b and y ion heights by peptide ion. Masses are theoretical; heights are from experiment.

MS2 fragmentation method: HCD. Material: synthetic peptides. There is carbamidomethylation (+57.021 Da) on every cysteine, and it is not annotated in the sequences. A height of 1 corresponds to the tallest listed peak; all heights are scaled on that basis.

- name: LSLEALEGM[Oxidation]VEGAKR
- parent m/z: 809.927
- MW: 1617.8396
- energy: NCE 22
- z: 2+
mass;Relative intensity;Annotation
175.119;0.15;y1
431.272;0.36;y4
514.287;0.35;b5
560.315;0.10;y5
588.806;0.12;y11(2+)
627.371;0.12;b6
653.327;0.13;y12(2+)
709.869;0.42;y13(2+)
756.414;0.30;b7
806.419;0.12;y7
863.440;1.00;y8
992.483;0.77;y9
1105.567;0.47;y10
1176.604;0.14;y11
1188.582;0.15;b11

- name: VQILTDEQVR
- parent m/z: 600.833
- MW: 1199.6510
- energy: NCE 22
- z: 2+
mass;Relative intensity;Annotation
175.119;0.04;y1
228.134;1.00;b2
274.187;0.02;y2
341.218;0.43;b3
374.185;0.01;y6(2+)
402.246;0.02;y3
430.727;0.01;y7(2+)
454.302;0.12;b4
487.269;0.06;y8(2+)
531.289;0.05;y4
551.299;0.10;y9(2+)
555.350;0.03;b5
646.315;0.15;y5
670.377;0.01;b6
747.363;0.49;y6
799.420;0.01;b7
860.447;0.62;y7
927.478;0.01;b8
973.531;0.95;y8
1026.547;0.01;b9

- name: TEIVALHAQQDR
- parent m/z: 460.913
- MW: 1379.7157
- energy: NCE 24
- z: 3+
mass;Relative intensity;Annotation
175.119;0.01;y1
231.098;0.32;b2
290.146;0.01;y2
309.154;0.01;y5(2+)
344.182;0.04;b3
377.683;0.05;y6(2+)
382.719;0.01;b7(2+)
418.204;0.01;y3
434.225;0.05;y7(2+)
443.250;0.01;b4
469.744;0.18;y8(2+)
514.287;0.01;b5
519.278;0.42;y9(2+)
546.263;0.02;y4
575.820;1.00;y10(2+)
617.300;0.05;y5
627.371;0.01;b6
640.341;0.10;y11(2+)
754.359;0.05;y6
867.443;0.01;y7
938.480;0.02;y8

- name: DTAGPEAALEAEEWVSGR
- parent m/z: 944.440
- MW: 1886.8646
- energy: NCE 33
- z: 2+
mass;Relative intensity;Annotation
175.119;0.15;y1
217.082;0.15;b2
232.140;0.12;y2
288.119;0.05;b3
319.172;0.56;y3
345.140;0.14;b4
418.241;0.30;y4
442.193;0.02;b5
571.236;0.08;b6
604.320;0.42;y5
642.273;0.16;b7
713.310;0.13;b8
733.363;0.36;y6
772.373;0.12;y14(2+)
800.884;0.02;y15(2+)
826.394;0.05;b9
862.405;0.43;y7
933.442;0.91;y8
955.437;0.04;b10
1026.474;0.02;b11
1062.485;1.00;y9
1175.569;0.94;y10
1246.606;0.90;y11
1317.643;0.37;y12
1446.686;0.06;y13
1543.739;0.07;y14
1600.760;0.03;y15